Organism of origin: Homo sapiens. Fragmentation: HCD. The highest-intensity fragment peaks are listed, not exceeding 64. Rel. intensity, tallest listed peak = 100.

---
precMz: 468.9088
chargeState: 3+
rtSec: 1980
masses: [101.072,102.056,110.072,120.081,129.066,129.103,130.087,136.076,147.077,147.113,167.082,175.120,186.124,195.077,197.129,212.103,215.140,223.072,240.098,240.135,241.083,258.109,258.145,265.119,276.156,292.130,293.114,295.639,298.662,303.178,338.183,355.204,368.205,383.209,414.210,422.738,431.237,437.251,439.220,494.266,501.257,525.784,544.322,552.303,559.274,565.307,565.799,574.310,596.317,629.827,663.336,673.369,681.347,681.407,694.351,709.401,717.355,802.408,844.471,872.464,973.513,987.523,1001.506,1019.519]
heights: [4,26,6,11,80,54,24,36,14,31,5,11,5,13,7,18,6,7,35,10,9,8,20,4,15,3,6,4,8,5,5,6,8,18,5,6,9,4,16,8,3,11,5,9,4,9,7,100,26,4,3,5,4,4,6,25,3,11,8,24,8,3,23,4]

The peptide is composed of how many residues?
Residues: 11.

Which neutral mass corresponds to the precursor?
The calculation (m/z − 1.00728) × 3 returns 1403.705 Da.

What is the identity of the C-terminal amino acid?
Lysine, written K.

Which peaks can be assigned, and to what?
y1 = 147.11, y2 = 276.16, y3 = 439.22, y4 = 552.30, y5 = 681.35, y8(2+) = 525.78, y9(2+) = 574.31, y9(3+) = 383.21, b2 = 258.11, y1-H2O = 129.10, y1-NH3 = 130.09, y2-H2O = 258.15, y5-H2O = 663.34, y9-H2O(2+) = 565.31, y9-NH3(2+) = 565.80, y10-NH3(2+) = 629.83, b2-H2O = 240.10, b2-NH3 = 241.08, a1 = 102.06, internal-PN = 212.10, internal-YE-CO = 265.12, internal-YE = 293.11, internal-PNR = 368.21, internal-PNRVE = 596.32, internal-PNRVEI = 709.40, imm(Q) = 101.07, imm(Y) = 136.08

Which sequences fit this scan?
EQPNRVEIYEK
Probability: 0.99